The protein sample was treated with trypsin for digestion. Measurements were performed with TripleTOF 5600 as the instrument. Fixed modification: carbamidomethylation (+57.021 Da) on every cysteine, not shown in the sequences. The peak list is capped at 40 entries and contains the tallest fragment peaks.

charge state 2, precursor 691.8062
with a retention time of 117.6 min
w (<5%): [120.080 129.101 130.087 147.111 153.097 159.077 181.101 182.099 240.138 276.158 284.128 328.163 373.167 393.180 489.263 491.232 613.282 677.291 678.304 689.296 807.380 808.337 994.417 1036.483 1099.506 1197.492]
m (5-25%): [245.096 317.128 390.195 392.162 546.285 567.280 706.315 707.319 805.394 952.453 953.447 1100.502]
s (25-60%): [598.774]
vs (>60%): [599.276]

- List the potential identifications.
  DAPM(+15.99)FVCGVNEK
Match probability: 99%

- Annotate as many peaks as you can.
  y10++ 598.774, y6+ 706.315, y3+ 390.195, y7+ 805.394, y8+ 952.453, y5+ 546.285, internal PM(+15.99)F 392.162, internal VCG 317.128, internal PM(+15.99)FV 491.232, y1+ 147.111, y3-NH3+ 373.167, y4+ 489.263, y6-NH3+ 689.296, a2+ 159.077, b3+ 284.128, b6+ 677.291, y2+ 276.158, y1-NH3+ 130.087, Imm-F 120.080, y1-H2O+ 129.101, y9+ 1099.506

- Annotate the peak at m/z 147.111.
  Identity of m/z 147.111: y1+ - the last residue (K), charge 1+.

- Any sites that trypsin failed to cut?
  Missed sites: 0.

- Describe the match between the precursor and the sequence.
  The error is -2.0 ppm relative to the theoretical m/z of 691.8076.